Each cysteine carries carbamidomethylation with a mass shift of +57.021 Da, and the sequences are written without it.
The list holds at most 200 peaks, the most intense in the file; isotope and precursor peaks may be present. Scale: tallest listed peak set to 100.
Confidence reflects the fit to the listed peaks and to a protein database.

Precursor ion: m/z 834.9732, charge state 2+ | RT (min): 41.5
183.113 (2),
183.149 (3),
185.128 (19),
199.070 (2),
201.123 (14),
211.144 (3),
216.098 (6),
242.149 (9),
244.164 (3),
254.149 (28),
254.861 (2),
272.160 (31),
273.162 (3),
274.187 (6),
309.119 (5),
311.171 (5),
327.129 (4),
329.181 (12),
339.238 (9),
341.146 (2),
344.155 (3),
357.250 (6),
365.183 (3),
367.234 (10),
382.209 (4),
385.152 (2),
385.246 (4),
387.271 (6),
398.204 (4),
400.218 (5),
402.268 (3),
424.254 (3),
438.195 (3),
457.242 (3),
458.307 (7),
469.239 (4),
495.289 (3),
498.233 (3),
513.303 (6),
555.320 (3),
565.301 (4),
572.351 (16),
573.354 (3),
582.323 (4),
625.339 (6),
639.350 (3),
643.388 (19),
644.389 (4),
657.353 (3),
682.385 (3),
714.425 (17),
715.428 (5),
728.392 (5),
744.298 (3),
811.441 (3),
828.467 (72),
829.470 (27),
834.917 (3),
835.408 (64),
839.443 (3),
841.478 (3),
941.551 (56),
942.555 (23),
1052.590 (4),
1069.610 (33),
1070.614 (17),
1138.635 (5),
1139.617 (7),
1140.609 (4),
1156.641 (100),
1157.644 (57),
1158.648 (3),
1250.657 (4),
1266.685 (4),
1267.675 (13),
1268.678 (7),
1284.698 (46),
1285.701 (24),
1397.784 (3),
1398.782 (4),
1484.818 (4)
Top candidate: LASLQSQINAANALVR - 0.99
PTMs: none; Elemental formula: C71H125N23O23; Precursor error: -0.0 ppm; Share of listed intensity explained: 83%; Bonds covered: 13 of 15; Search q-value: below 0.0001; Source protein: Putative cell fusion protein (CTHT_0014600, G0S1S1); Protein positions: 1034-1049; Organism: Chaetomium thermophilum; Precursor neutral mass: 1667.932 Da; Stretches of unproven order: L1-A2, V15-R16
Marked peaks: 274.187: y2 | 387.271: y3 | 458.307: y4 | 572.351: y5 | 643.388: y6 | 714.425: y7 | 828.467: y8 | 941.551: y9 | 1069.610: y10 | 1156.641: y11 | 1284.698: y12 | 1397.784: y13 | 1484.818: y14 | 185.128: b2 | 272.160: b3 | 385.246: b4 | 513.303: b5 | 728.392: b7 | 841.478: b8 | 555.320: y5-NH3 | 811.441: y8-NH3 | 1052.590: y10-NH3 | 1138.635: y11-H2O | 1139.617: y11-NH3 | 1266.685: y12-H2O | 1267.675: y12-NH3 | 254.149: b3-H2O | 367.234: b4-H2O | 495.289: b5-H2O | 582.323: b6-H2O | 244.164: a3 | 357.250: a4 | 183.113: int(SL-H2O) | 201.123: int(SL) | 216.098: int(QS) | 242.149: int(LQ) | 311.171: int(SLQ-H2O) | 329.181: int(SLQ) | 344.155: int(QSQ) | 400.218: int(ASLQ) | 457.242: int(LQSQ) | 273.162: b3 isotope | 573.354: y5 isotope | 644.389: y6 isotope | 715.428: y7 isotope | 829.470: y8 isotope | 942.555: y9 isotope | 1070.614: y10 isotope | 1157.644: y11 isotope | 1158.648: y11 2nd isotope | 1268.678: y12-NH3 isotope | 1285.701: y12 isotope | 1398.782: y13 isotope

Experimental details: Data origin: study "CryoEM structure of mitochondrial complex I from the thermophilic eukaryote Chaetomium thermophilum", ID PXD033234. The sample is from Thermochaetoides thermophila. Enzymatic digestion was performed using trypsin. Acquired on Orbitrap Fusion Lumos with HCD.